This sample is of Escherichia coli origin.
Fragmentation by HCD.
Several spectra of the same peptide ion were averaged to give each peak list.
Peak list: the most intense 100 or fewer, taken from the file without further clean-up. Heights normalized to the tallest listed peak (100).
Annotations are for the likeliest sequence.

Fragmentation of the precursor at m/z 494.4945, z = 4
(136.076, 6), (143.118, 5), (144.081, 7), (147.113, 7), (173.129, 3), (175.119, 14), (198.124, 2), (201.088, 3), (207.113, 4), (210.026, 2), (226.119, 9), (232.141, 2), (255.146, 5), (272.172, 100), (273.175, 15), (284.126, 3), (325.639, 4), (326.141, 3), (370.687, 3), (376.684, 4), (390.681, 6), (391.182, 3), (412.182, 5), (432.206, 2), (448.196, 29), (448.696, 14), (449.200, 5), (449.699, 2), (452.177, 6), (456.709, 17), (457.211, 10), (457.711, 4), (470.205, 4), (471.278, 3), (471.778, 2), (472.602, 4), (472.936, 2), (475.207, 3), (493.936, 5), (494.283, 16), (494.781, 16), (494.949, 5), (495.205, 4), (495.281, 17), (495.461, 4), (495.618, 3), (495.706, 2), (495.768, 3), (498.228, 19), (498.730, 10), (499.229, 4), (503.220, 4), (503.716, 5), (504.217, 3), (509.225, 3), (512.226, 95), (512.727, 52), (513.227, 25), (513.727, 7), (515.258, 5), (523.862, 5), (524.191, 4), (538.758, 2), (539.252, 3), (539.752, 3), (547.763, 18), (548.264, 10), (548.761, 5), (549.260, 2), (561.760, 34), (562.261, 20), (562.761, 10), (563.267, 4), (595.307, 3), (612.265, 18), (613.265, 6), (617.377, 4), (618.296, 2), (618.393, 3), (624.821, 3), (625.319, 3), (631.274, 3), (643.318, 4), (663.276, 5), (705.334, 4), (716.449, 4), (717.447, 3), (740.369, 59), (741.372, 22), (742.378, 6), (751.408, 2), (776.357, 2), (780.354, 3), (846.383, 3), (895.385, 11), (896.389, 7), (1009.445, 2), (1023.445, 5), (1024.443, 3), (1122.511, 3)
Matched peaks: [(175.119, "y1 +R"), (272.172, "y2 +P"), (515.258, "y4 +QD"), (643.318, "y5 +Q"), (740.369, "y6 +P"), (370.687, "y6^2+"), (475.207, "b4"), (612.265, "b5 +H"), (780.354, "b7 +PA"), (390.681, "b7^2+"), (895.385, "b8 +D"), (448.196, "b8^2+"), (1023.445, "b9 +Q"), (512.226, "b9^2+"), (1122.511, "b10 +V"), (561.760, "b10^2+"), (618.296, "b11^2+ +I"), (255.146, "y2-NH3"), (498.228, "y4-NH3"), (624.821, "y11-H2O^2+"), (503.220, "b9-H2O^2+"), (503.716, "b9-NH3^2+"), (198.124, "internal-PQ-CO"), (226.119, "internal-PQ"), (284.126, "internal-PAD"), (412.182, "internal-PADQ"), (273.175, "y2 isotope"), (391.182, "b7^2+ isotope"), (448.696, "b8^2+ isotope"), (449.200, "b8^2+ 2nd isotope"), (449.699, "b8^2+ 3rd isotope"), (499.229, "y4-NH3 isotope"), (504.217, "b9-NH3^2+ isotope"), (512.727, "b9^2+ isotope"), (513.227, "b9^2+ 2nd isotope"), (513.727, "b9^2+ 3rd isotope"), (562.261, "b10^2+ isotope"), (562.761, "b10^2+ 2nd isotope"), (563.267, "b10^2+ 3rd isotope"), (613.265, "b5 isotope"), (625.319, "y11-H2O^2+ isotope"), (741.372, "y6 isotope"), (742.378, "y6 2nd isotope"), (896.389, "b8 isotope"), (1024.443, "b9 isotope")]
Leading candidate: C(cam)GTRHPADQVIPQQDPR
Match confidence: 0.99
Molecular formula: C81H131N29O27S; Calculated mass: 1973.9490 Da; Intensity explained: 70%; Bond coverage: 11 of 16